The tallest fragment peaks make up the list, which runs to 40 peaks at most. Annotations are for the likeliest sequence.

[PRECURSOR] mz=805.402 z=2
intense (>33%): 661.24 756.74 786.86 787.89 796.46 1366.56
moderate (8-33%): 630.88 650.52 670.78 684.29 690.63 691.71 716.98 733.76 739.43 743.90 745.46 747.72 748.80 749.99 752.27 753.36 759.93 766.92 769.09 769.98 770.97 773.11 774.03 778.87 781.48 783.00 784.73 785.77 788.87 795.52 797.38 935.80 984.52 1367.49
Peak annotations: 670.78 y11++ | 661.24 b5 | 1366.56 b11 | 796.46 precursor-H2O++ | 1367.49 b11 isotope
Best match: RIFEDYQNSNVPK [85%] or another sequence or form [15%]
Mods: none
Molecular formula: C71H108N20O23
Share of listed intensity explained: 19%
Backbone bonds with an ion: 3 of 12

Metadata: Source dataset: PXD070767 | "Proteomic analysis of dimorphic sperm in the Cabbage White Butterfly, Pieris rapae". This sample is of Pieris rapae rapae origin. The sample: health: wild-caught adult male. The proteins underwent trypsin digestion. Data were collected with CID fragmentation on Orbitrap Fusion Lumos. The fragment scans are low resolution (about ±0.5 m/z).